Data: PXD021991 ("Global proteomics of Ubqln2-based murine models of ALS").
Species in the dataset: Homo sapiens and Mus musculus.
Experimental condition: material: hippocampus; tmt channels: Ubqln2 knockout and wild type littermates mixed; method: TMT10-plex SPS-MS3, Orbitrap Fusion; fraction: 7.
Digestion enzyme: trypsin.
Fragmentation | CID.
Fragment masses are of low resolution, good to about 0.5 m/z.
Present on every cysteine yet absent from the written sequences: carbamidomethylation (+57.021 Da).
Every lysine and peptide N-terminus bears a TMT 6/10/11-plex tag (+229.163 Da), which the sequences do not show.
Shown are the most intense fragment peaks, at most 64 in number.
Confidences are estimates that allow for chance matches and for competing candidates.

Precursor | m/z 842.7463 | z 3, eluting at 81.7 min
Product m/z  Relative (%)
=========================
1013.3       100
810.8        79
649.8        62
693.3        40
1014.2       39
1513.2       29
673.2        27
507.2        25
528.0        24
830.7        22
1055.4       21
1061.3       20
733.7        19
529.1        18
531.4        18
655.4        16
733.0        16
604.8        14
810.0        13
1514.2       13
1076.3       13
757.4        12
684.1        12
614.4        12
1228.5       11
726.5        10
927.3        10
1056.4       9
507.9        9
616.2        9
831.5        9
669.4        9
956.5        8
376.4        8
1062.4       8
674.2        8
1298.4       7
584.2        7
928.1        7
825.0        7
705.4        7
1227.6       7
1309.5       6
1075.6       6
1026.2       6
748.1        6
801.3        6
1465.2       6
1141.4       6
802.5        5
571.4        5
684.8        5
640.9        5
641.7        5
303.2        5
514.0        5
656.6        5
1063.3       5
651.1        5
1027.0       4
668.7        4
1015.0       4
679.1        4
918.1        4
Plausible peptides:
#1 QILAADDVGDASQPDGAGPTDQR (confident)
Chemical formula: C101[13C]4H169N30[15N]O41; Calculated mass: 2525.2197 Da; Error: -1.0 ppm; From protein: Zinc finger and BTB domain-containing protein 7A (Zbtb7a, O88939); Residues: 130-152; Organism: Mus musculus; Precursor neutral mass: 2525.217 Da
Explained peaks: {"y2": 303.2, "y5": 616.2, "y6": 673.2, "y8": 801.3, "y10": 1013.3, "y10++": 507.2, "y11": 1141.4, "y11++": 571.4, "y12": 1228.5, "b3": 584.2, "b4": 655.4, "b5": 726.5, "b7": 956.5, "b10": 1227.6, "b11": 1298.4, "b11++": 649.8, "b12++": 693.3, "b13++": 757.4, "b11-H2O++": 640.9, "b10++ or y12++": 614.4, "b17++ or y19-H2O++": 927.3, "b8 or b20++": 1055.4, "y6 13C": 674.2, "y10 13C": 1014.2}